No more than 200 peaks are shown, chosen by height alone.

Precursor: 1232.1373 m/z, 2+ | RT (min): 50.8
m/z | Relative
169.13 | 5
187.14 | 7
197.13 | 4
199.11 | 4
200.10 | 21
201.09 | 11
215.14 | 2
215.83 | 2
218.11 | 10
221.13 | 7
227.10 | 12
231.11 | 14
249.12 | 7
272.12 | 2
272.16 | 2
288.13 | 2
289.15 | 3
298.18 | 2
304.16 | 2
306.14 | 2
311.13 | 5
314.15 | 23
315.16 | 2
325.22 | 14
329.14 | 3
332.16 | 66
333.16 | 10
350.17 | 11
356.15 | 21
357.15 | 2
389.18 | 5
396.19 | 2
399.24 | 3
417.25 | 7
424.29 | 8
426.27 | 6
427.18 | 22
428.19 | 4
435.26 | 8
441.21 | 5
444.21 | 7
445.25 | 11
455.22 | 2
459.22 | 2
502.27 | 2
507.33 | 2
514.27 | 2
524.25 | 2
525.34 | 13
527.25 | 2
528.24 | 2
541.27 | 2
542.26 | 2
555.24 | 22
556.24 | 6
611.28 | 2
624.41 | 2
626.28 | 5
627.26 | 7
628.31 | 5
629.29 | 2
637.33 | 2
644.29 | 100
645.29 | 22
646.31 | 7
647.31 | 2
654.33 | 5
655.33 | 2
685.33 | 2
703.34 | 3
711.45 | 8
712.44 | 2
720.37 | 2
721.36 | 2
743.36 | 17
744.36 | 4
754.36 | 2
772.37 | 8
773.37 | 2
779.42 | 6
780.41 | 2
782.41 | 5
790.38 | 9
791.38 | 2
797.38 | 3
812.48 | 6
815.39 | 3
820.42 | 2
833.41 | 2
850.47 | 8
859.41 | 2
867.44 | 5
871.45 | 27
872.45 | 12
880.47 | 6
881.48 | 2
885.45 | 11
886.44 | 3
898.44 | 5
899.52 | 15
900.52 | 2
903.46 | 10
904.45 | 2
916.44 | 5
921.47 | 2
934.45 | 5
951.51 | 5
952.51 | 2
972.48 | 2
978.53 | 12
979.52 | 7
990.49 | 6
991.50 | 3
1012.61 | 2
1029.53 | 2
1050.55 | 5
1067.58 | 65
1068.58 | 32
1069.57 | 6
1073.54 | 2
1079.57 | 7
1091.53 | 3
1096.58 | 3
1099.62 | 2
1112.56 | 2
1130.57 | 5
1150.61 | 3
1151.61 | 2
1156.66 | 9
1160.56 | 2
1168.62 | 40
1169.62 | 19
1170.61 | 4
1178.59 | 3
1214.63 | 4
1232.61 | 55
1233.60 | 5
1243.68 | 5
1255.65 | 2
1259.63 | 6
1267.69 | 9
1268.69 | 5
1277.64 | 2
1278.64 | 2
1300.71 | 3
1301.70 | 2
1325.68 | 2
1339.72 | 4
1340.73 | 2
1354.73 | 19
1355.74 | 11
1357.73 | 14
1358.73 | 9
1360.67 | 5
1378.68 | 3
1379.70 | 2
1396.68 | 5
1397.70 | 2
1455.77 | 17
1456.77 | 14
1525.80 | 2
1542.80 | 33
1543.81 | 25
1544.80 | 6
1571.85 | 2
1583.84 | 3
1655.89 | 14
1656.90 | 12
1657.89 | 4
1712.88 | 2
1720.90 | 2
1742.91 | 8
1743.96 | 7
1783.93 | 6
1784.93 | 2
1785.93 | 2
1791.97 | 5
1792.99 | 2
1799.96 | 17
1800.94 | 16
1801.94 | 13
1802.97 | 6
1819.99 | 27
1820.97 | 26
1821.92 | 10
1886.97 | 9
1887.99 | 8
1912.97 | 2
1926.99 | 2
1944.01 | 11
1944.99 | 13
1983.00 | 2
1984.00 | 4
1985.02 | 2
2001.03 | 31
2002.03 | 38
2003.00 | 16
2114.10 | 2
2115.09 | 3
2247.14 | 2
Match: FTTIGGSGSLSTSVTPVKVPEEAQA
Est. probability: 99%
Alternative assignments: none in contention
Mods: none; Formula: C107H175N27O39; Precursor mass error: +2.4 ppm; Intensity explained: 65%; Bonds covered: 19 of 24; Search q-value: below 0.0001; Protein match: Ammonium transporter (amtB, Q0RS93); Position in protein: 372-396; Protein's organism: Frankia alni
Marked peaks: {"218.11": "y2+ +QA", "289.15": "y3+ +A", "644.29": "y6+ +PEE", "743.36": "y7+ +V", "871.45": "y8+ +K", "1067.58": "y10+ +PV", "1168.62": "y11+ +T", "1267.69": "y12+ +V", "1354.73": "y13+ +S", "1455.77": "y14+ +T", "1542.80": "y15+ +S", "1655.89": "y16+ +L", "1742.91": "y17+ +S", "1799.96": "y18+ +G", "1886.97": "y19+ +S", "1944.01": "y20+ +G", "2001.03": "y21+ +G", "2114.10": "y22+ +I", "249.12": "b2+ +FT", "350.17": "b3+ +T", "721.36": "b8+", "921.47": "b10+ +SL", "1396.68": "b15+", "1720.90": "b18+ +PVK", "1819.99": "b19+ +V", "200.10": "y2-H2O+", "201.09": "y2-NH3+", "272.12": "y3-NH3+", "626.28": "y6-H2O+", "627.26": "y6-NH3+", "1050.55": "y10-NH3+", "1150.61": "y11-H2O+", "1926.99": "y20-NH3+", "1983.00": "y21-H2O+", "1984.00": "y21-NH3+", "231.11": "b2-H2O+", "332.16": "b3-H2O+", "445.25": "b4-H2O+", "502.27": "b5-H2O+", "703.34": "b8-H2O+", "790.38": "b9-H2O+", "903.46": "b10-H2O+", "990.49": "b11-H2O+", "1091.53": "b12-H2O+", "1277.64": "b14-H2O+", "1378.68": "b15-H2O+", "1802.97": "b19-NH3+", "221.13": "a2+", "169.13": "PV-CO internal", "187.14": "TI-CO internal", "197.13": "PV internal", "199.11": "TP internal", "215.14": "TI internal", "227.10": "PE internal", "272.16": "TIG internal", "298.18": "VTP internal", "311.13": "EAQ-H2O internal", "325.22": "PVK internal", "329.14": "EAQ internal", "356.15": "PEE internal", "424.29": "PVKV internal", "426.27": "TPVK internal", "427.18": "PEEA internal", "555.24": "PEEAQ internal", "333.16": "b3-H2O+ M+1", "357.15": "PEE internal M+1", "428.19": "PEEA internal M+1", "556.24": "PEEAQ internal M+1", "645.29": "y6+ M+1", "744.36": "y7+ M+1", "791.38": "b9-H2O+ M+1", "872.45": "y8+ M+1", "991.50": "b11-H2O+ M+1", "1068.58": "y10+ M+1", "1069.57": "y10+ M+2", "1151.61": "y11-H2O+ M+1", "1169.62": "y11+ M+1", "1268.69": "y12+ M+1", "1278.64": "b14-H2O+ M+1", "1355.74": "y13+ M+1", "1456.77": "y14+ M+1", "1543.81": "y15+ M+1", "1544.80": "y15+ M+2", "1656.90": "y16+ M+1", "1657.89": "y16+ M+2", "1887.99": "y19+ M+1", "1985.02": "y21-NH3+ M+1", "2002.03": "y21+ M+1", "2115.09": "y22+ M+1"}

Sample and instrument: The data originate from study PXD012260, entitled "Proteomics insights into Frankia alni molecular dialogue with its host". This one is from Frankia alni ACN14a. Experimental condition: strain: ACN14a. Digestion enzyme: trypsin. Instrument of acquisition: Q Exactive.